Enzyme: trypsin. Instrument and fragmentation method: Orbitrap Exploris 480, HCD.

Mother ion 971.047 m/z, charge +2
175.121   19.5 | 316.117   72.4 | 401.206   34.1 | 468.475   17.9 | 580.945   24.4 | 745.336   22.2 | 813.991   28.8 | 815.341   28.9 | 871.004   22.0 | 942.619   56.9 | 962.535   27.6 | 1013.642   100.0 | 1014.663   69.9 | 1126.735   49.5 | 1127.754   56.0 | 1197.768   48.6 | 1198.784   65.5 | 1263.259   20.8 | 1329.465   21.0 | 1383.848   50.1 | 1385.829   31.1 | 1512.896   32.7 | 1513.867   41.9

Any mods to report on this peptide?
No, none to report.

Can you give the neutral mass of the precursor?
1940.079 Da, which is the difference m/z − 1.00728 multiplied by 2.

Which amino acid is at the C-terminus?
R (arginine).

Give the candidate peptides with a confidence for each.
* AEDIEGEALATLVVNKLR	almost certain, 99%

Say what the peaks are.
y1 = 175.121; b3 = 316.117; b8 = 815.341; y16^2 = 871.004; y8 = 942.619; precursor-NH3^2 = 962.535; y9 = 1013.642; y10 = 1126.735; y11 = 1197.768; y13 = 1383.848; y14 = 1512.896